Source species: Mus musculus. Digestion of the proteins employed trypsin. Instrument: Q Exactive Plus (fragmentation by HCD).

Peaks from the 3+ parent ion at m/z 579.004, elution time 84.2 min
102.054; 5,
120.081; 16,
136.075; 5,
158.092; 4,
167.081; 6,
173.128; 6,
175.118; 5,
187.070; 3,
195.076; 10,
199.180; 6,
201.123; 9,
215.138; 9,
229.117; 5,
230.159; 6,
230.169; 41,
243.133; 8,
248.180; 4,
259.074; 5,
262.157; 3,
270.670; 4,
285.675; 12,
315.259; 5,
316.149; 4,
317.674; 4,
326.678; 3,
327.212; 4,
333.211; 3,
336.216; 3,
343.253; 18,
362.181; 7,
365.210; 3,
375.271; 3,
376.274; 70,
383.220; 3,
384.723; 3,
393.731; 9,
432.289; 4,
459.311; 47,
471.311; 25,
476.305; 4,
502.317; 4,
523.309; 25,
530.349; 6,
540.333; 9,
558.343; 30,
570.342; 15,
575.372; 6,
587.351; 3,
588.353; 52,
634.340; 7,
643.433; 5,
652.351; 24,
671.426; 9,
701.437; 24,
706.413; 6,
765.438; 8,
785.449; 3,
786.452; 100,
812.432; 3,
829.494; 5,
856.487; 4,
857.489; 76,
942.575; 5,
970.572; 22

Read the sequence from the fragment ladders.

The precursor at m/z 579.004, charge 3+, has a neutral mass of 1733.990 Da.

Here is the y series, read from the C-terminus and starting from water plus a proton (19.018):
y1 376.274: +357.256 = K(+229.16)
y2 523.309: +147.035 = M(+15.99)
y3 652.351: +129.042 = E
y4 765.438: +113.087 = L/I
Spacing between the final y ion and MH+: 969.56 = a gap (residues unknown)

b ladder, starting at 1.007 for a proton, read from the N-terminus:
b1 343.253: +342.246 = L/I with the terminal +229.16
b2 471.311: +128.058 = Q
b3 558.343: +87.032 = S
b4 671.426: +113.083 = L/I
b5 786.452: +115.026 = D
b6 857.489: +71.037 = A
b7 970.572: +113.083 = L/I

So the match is (+229.16)-LQSLDALLEM(+15.99)K(+229.16), and its mass works out to 1734.000 Da. Note that the steps do not separate L from I.

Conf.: 0.99
Fragment assignments: 376.27 y1 | 523.31 y2 | 262.16 y2++ | 652.35 y3 | 326.68 y3++ | 765.44 y4 | 383.22 y4++ | 343.25 b1 | 471.31 b2 | 558.34 b3 | 671.43 b4 | 786.45 b5 | 857.49 b6 | 970.57 b7 | 459.31 y2-CH4SO | 230.16 y2-CH4SO++ | 588.35 y3-CH4SO | 634.34 y3-H2O | 317.67 y3-H2O++ | 701.44 y4-CH4SO | 540.33 b3-H2O | 315.26 a1 | 530.35 a3 | 643.43 a4 | 829.49 a6 | 942.58 a7 | 173.13 int(SL-CO) | 187.07 int(DA) | 201.12 int(SL) | 215.14 int(LE-CO) | 229.12 int(LD) | 243.13 int(LE) | 316.15 int(SLD) | 102.05 imm(E) | 230.17 whole tag